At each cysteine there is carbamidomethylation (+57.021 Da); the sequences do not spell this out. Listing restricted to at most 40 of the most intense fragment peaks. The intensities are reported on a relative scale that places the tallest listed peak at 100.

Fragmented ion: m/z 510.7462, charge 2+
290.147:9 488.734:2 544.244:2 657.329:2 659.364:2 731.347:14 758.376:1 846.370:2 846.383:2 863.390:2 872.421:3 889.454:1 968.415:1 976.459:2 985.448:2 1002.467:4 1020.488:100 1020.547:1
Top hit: MNTLRDDR (0.85); something unlisted (0.15)
Elemental formula: C39H69N15O15S; Monoisotopic mass: 1019.4818 Da; Precursor error: -3.9 ppm; Intensity explained: 88%; Protein match: TonB-dependent receptor (CCNA_01859, A0A0H3C8C8); Location: 304-311; Organism: Caulobacter vibrioides; Specificity: one end was not made by the enzyme
What each peak is:
290.15,y2
544.24,y4-NH3
657.33,y5-NH3
731.35,b6
758.38,y6-NH3
846.38,b7
872.42,y7-NH3
889.45,y7
1020.49,precursor

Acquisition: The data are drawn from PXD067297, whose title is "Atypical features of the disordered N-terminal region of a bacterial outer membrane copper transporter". This sample is of Caulobacter vibrioides NA1000 origin. Periplasmic/OM extraction with Zwittergent, FASP digestion with trypsin or trypsin/Glu-C, nanoElute C18 column, timsTOF Pro PASEF, Mascot search. Sample conditions: strain: NA1000; medium: PYE. Protein digestion was performed with trypsin. Acquisition instrument: timsTOF Pro.